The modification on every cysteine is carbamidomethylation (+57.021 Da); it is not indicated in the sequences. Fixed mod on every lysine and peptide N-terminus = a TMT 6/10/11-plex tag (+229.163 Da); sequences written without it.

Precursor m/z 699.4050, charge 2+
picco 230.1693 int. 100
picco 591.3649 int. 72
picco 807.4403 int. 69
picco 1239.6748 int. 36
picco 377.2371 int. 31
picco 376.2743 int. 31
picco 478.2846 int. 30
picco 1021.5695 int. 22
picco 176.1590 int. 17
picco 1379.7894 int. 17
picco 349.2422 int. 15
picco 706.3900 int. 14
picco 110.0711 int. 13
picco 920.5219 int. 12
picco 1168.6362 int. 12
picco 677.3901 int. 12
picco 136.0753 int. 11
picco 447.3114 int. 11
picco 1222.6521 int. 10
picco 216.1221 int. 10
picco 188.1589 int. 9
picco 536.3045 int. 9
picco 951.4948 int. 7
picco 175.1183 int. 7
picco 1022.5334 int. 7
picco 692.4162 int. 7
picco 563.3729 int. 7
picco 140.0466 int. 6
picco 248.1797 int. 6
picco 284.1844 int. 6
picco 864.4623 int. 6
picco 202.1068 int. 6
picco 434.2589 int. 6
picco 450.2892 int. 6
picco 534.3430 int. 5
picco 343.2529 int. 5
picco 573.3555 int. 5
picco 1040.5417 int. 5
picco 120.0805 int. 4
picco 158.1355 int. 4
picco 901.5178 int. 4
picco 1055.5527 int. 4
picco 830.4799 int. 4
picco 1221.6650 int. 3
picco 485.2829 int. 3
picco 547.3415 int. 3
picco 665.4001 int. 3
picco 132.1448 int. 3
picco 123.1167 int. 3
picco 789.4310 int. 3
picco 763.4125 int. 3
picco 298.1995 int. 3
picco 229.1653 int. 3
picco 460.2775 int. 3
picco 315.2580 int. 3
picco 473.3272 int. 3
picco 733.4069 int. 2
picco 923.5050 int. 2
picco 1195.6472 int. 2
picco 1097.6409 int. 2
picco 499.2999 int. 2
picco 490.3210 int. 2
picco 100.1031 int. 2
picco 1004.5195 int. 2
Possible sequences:
1) LFQDTTSK: high, 85%
Modifications: only the fixed ones | Elemental formula: C57[13C]8H106N12[15N]2O19 | Theoretical neutral mass: 1396.7968 Da | Error: -0.9 ppm | Cleavages seen: 4 of 7 | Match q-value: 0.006 | Neutral mass: 1396.795 Da
Annotation: 230.1693 intact tag, 376.2743 y1, 1022.5334 b7, 343.2529 b1, 120.0805 imm(F), 1055.5527 y7, 665.4001 y4, 315.2580 a1, 733.4069 b4, 490.3210 b2, 1004.5195 b7-H2O

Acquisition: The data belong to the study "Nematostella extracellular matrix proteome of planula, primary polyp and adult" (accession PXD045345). Sample: Nematostella vectensis. Digestion of the proteins employed trypsin. Spectra from Q Exactive.